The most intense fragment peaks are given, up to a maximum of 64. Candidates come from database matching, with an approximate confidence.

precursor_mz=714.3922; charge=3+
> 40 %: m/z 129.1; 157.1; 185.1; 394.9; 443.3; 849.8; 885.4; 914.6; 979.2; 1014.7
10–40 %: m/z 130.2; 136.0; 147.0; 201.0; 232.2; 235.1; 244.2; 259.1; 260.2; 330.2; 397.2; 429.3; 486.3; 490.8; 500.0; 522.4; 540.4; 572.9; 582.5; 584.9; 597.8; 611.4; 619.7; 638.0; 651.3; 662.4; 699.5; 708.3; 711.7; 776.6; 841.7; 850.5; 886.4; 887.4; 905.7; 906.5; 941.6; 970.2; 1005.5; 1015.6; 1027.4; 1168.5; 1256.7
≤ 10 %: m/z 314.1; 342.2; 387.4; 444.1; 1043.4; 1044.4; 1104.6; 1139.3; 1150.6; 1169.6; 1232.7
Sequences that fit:
* IAEEFEVELERGKTLHIK [99%]
Intensity explained: 52%; Cleavages seen: 11 of 17; Neutral mass: 2140.155 Da; Order not shown by the fragments: E6-V7, L9-K13, T14-L15
Peak annotations: 129.1 = y1-H2O | 147.0 = y1 | 157.1 = a2 | 185.1 = b2 | 260.2 = y2 | 314.1 = b3 | 397.2 = y3 | 443.3 = b4 | 582.5 = b15 3+ | 597.8 = y10 2+ | 611.4 = y5 | 662.4 = y11 2+ | 708.3 = prec-H2O 3+ | 776.6 = y13 2+ | 849.8 = y14 2+ | 905.7 = y15-H2O 2+ | 914.6 = y15 2+ | 941.6 = b16 2+ | 970.2 = y16-H2O 2+ | 979.2 = y16 2+ | 1014.7 = y17 2+

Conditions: Origin (species): Xenopus laevis. Recorded for this sample: material: egg extract; extract: biotinylated H3.3 N-terminal tail peptide pull-down, streptavidin beads. Protein digestion was performed with trypsin. MS instrument: Orbitrap Fusion | fragmentation: HCD. Fragments were measured at unit resolution, so match them within 0.5 m/z.